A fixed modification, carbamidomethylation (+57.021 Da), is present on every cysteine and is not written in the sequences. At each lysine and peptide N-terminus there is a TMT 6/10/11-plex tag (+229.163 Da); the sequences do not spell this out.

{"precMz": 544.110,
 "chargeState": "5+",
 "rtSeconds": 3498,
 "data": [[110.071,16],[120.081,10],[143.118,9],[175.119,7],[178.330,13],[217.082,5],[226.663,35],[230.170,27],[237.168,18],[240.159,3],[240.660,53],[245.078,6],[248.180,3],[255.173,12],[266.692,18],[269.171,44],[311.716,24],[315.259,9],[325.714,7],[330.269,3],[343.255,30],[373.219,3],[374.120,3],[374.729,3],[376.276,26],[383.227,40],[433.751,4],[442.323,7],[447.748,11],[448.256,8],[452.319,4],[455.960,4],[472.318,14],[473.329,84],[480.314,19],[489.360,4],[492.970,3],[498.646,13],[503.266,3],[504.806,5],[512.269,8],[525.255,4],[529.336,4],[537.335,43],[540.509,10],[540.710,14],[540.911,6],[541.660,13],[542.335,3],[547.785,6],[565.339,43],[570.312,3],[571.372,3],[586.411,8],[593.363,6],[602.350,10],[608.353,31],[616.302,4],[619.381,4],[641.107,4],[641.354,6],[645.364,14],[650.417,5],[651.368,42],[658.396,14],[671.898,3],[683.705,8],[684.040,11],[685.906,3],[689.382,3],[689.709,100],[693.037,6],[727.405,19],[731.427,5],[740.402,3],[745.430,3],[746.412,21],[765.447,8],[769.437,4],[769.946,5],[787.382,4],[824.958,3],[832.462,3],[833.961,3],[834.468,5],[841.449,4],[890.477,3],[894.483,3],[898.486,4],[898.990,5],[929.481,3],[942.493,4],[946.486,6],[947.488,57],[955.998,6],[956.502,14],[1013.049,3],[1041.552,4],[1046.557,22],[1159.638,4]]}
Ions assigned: 175.119 [y1 +R]; 266.692 [y2^2 +K]; 374.729 [y4^2 +SE]; 504.806 [y6^2 +LF]; 455.960 [y7^3 +K]; 498.646 [y8^3 +Q]; 541.660 [y9^3 +E]; 565.339 [y10^3 +A]; 608.353 [y11^3 +E]; 651.368 [y12^3 +E]; 689.709 [y13^3 +D]; 727.405 [y14^3 +L]; 746.412 [y15^3 +G]; 343.255 [b1 +L]; 480.314 [b2 +H]; 240.660 [b2^2]; 537.335 [b3 +G]; 269.171 [b3^2]; 650.417 [b4 +L]; 325.714 [b4^2]; 765.447 [b5 +D]; 383.227 [b5^2]; 894.483 [b6 +E]; 447.748 [b6^2]; 512.269 [b7^2 +E]; 547.785 [b8^2 +A]; 570.312 [b11^3 +EQK]; 731.427 [y4-NH3]; 503.266 [b7-H2O^2]; 315.259 [a1]; 452.319 [a2]; 540.509 [precursor-H2O^5]; 540.710 [precursor-NH3^5]; 217.082 [SE internal]; 245.078 [DE internal]; 374.120 [DEE internal]; 110.071 [immonium H]; 120.081 [immonium F]; 230.170 [tag ion]; 540.911 [precursor-NH3^5 M+1]
First choice: LHGLDEEAEQKLFSEKR (99%)
Chemical formula: C112[13C]12H201N28[15N]3O36
Calculated monoisotopic mass: 2715.5164 Da
Share of listed intensity explained: 56%
Bonds covered: 14 of 16
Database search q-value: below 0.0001
Another precursor seems to contribute: LVSESSDVLPK [z=3] - 376.276 [y1]; 442.323 [b2]; 473.329 [y2]; 586.411 [y3]; 658.396 [b4]; 745.430 [b5]; 832.462 [b6]; 947.488 [b7]; 1046.557 [b8]; 1159.638 [b9]

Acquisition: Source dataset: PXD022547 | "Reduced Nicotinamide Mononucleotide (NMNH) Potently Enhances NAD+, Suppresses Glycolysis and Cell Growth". The sample was taken from Homo sapiens. Experimental condition: material: cultured cells. Enzyme used for proteolysis: trypsin. The fragmentation method was HCD, and the measurements were made on Orbitrap Fusion Lumos.